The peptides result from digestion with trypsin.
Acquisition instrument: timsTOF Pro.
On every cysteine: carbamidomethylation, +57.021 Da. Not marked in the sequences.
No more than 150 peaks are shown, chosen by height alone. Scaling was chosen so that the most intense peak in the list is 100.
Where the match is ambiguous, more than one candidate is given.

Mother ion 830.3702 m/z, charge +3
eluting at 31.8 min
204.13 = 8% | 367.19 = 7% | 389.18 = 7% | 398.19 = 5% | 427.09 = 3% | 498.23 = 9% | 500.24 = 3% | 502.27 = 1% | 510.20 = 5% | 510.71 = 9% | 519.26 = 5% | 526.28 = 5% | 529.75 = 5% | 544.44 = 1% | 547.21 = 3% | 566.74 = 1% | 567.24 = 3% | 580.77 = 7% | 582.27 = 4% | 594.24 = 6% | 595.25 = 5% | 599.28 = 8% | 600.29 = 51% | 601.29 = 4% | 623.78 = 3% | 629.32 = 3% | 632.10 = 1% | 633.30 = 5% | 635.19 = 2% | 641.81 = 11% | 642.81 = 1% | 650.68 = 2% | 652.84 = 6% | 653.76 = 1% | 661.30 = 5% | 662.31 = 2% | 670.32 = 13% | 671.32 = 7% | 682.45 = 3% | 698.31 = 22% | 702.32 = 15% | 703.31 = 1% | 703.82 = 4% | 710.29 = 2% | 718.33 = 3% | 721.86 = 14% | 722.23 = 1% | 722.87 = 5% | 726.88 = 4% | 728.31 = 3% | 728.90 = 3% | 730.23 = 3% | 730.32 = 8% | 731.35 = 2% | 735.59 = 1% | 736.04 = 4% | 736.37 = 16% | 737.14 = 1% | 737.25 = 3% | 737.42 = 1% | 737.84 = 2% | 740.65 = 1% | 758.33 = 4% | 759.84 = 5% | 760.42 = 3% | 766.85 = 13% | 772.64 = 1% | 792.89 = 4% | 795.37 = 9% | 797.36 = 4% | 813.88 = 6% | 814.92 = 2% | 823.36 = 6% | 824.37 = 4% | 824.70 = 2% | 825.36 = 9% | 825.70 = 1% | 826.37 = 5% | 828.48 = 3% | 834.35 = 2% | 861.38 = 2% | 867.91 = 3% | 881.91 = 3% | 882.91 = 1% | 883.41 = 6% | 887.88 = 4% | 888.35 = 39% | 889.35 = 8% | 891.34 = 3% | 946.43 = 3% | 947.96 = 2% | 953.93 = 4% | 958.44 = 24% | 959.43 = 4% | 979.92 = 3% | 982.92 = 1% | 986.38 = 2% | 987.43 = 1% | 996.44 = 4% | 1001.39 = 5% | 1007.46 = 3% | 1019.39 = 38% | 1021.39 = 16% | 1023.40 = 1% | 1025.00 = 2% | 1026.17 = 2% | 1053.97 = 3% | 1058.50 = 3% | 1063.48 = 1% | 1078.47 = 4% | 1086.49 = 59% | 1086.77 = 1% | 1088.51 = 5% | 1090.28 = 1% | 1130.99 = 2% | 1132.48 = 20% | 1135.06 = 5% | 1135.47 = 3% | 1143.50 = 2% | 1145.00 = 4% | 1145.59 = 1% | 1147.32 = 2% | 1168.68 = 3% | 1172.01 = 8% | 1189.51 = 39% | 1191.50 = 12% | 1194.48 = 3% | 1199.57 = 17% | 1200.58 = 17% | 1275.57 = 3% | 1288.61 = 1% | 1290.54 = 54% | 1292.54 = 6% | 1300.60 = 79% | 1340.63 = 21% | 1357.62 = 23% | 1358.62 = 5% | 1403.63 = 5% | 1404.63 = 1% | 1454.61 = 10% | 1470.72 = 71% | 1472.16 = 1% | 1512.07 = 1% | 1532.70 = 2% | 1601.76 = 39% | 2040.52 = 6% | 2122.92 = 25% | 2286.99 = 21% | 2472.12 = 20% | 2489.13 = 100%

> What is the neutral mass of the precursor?
With 1.00728 as the proton mass, (m/z − 1.00728) × 3 = 2488.089 Da.

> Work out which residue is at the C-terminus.
That is lysine (K).

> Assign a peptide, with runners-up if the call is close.
RPASNGDPYQITGIMCETMYGK, very high, 99%

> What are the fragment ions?
m/z 1300.60: b12
m/z 1470.72: b14
m/z 1086.49: b10
m/z 1290.54: y11
m/z 600.29: b11(2+)
m/z 888.35: y7
m/z 1189.51: y10
m/z 1601.76: b15
m/z 1019.39: y8
m/z 2122.92: b19
m/z 958.44: b9
m/z 1357.62: b13
m/z 698.31: b7
m/z 1340.63: b13-17
m/z 1132.48: y9
m/z 1199.57: b11
m/z 1200.58: b11 iso1
m/z 702.32: y12(2+)
m/z 670.32: b13-18(2+)
m/z 641.81: b12-18(2+)
m/z 795.37: b8
m/z 498.23: y4
m/z 599.28: y5
m/z 889.35: y7 iso1
m/z 1172.01: b21(2+)
m/z 204.13: y2
m/z 389.18: b8-18(2+)
m/z 1403.63: y12
m/z 1001.39: y8-18
m/z 1358.62: b13 iso1
m/z 398.19: b8(2+)
m/z 526.28: b5
m/z 510.20: y8(2+)
m/z 953.93: y16(2+)
m/z 996.44: b18(2+)
m/z 887.88: y15-17(2+)
m/z 728.31: y6
m/z 1143.50: b20(2+)
m/z 502.27: internal PYQI
m/z 566.74: y9(2+)
m/z 1404.63: y12 iso1
m/z 987.43: b18-18(2+)

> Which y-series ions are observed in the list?
y2, y4, y5, y6, y7, y8, y9, y10, y11, y12 and y16.